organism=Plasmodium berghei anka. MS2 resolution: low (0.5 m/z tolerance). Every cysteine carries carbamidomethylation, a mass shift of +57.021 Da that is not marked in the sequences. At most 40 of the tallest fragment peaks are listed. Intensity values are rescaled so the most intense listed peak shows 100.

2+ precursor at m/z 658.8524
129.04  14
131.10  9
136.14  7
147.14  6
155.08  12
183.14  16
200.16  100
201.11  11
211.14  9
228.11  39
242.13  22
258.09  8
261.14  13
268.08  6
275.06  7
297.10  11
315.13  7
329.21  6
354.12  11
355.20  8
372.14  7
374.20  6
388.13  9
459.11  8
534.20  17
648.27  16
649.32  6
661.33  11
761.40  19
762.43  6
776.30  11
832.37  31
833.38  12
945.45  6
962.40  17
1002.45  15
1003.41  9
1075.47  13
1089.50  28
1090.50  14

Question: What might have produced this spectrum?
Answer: NLSGIALNCINK
How sure: 99%
Could also be: none in contention

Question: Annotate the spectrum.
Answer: 129.04 [y1-H2O] | 147.14 [y1] | 200.16 [a2] | 211.14 [b2-NH3] | 228.11 [b2] | 261.14 [y2] | 297.10 [b3-H2O] | 315.13 [b3] | 354.12 [b4-H2O] | 372.14 [b4] | 374.20 [y3] | 534.20 [y4] | 648.27 [y5] | 649.32 [y5 iso1] | 761.40 [y6] | 762.43 [y6 iso1] | 832.37 [y7] | 833.38 [y7 iso1] | 945.45 [y8] | 1002.45 [y9] | 1003.41 [y9 iso1] | 1089.50 [y10] | 1090.50 [y10 iso1]

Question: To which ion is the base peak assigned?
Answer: At m/z 200.16: a2, corresponding to the first 2 residues (NL), charge 1+, minus CO.

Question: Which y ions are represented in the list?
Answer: y1, y2, y3, y4, y5, y6, y7, y8, y9 and y10.

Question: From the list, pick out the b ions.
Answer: b2, b3 and b4.

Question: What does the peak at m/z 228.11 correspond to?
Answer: The peak at m/z 228.11 belongs to b2, i.e. the first 2 residues (NL), charge 1+.